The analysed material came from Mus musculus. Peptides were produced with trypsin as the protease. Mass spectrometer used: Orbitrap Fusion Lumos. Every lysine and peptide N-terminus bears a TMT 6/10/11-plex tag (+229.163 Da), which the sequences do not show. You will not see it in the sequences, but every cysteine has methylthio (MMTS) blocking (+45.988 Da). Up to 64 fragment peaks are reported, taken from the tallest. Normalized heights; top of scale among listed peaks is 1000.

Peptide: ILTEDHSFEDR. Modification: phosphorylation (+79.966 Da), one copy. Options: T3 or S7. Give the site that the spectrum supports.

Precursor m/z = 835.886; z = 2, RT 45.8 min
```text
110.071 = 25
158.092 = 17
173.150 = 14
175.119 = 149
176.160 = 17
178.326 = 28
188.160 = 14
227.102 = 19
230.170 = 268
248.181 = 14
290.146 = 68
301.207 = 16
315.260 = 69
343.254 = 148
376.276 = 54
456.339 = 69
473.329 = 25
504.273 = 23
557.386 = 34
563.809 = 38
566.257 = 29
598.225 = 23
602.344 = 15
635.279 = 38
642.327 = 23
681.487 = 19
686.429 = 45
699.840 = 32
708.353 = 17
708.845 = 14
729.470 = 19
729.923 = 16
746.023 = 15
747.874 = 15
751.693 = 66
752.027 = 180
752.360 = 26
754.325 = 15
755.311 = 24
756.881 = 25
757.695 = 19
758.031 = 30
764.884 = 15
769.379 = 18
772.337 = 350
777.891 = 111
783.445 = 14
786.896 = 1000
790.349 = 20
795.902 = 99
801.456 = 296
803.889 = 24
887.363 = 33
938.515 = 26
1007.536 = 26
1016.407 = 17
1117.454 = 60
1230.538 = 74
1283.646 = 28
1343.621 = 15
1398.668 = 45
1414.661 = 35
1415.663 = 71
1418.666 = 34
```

The peptide is ILTEDHS(+79.97)FEDR, with the modification on S7. S7 fits b3 at 557.386, b4 at 686.429 and b5 at 801.456; the alternative, T3, fails to.

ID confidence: near certain
Interpreted peaks:
  110.071 Imm-H
  158.092 y1-NH3
  175.119 y1
  230.170 cleaved tag
  290.146 y2
  315.260 a1
  343.254 b1
  456.339 b2
  504.273 b7-H3PO4++
  557.386 b3
  566.257 y4
  635.279 y5-H3PO4
  642.327 b9-H3PO4++
  686.429 b4
  699.840 b10-H3PO4++
  772.337 y6-H3PO4
  783.445 b5-H2O
  786.896 precursor-H3PO4++
  801.456 b5
  887.363 y7-H3PO4
  938.515 b6
  1007.536 b7-H3PO4
  1016.407 y8-H3PO4
  1117.454 y9-H3PO4
  1230.538 y10-H3PO4
  1283.646 b9-H3PO4
  1398.668 b10-H3PO4